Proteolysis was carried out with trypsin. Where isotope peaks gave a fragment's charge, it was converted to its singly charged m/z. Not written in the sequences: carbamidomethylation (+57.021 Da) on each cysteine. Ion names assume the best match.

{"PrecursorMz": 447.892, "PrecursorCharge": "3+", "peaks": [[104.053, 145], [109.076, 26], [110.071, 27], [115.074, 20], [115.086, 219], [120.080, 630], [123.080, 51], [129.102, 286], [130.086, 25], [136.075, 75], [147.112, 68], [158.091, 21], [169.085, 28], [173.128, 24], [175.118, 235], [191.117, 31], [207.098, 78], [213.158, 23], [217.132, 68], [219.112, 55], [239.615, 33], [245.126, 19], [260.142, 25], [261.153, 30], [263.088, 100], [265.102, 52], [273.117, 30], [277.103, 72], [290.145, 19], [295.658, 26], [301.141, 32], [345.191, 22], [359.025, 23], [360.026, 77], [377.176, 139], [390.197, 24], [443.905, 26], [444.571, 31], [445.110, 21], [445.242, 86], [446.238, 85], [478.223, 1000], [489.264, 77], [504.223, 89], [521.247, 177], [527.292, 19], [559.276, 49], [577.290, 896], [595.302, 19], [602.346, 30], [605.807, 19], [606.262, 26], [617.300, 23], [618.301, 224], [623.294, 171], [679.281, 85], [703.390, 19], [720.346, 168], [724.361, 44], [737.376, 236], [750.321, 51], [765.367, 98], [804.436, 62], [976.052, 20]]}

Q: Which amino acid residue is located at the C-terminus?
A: R (arginine).

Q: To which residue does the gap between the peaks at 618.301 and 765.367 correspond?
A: Gap 147.066: phenylalanine (F), residue mass 147.068.

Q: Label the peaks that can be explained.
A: 478.223: y4, 577.290: y5, 120.080: F immonium, 737.376: a6, 175.118: y1, 618.301: b5, 521.247: b4, 104.053: M immonium, 377.176: y3, 765.367: b6, 504.223: b4-NH3, 445.242: internal PFVT, 217.132: internal PF-CO, 559.276: y5-H2O, 724.361: y6, 239.615: y4^2, 301.141: b5-NH3^2, 273.117: y2-NH3, 260.142: b2, 158.091: y1-NH3, 290.145: y2, 245.126: internal PF, 605.807: y10^2

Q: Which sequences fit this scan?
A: MKFNPFVTSDR [99%]

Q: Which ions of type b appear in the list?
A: b2, b4, b5 and b6.

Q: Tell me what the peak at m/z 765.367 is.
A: Ion b6 is the peak at m/z 765.367: the first 6 residues (MKFNPF), charge 1+.

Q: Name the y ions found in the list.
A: y1, y2, y3, y4, y5, y6 and y10.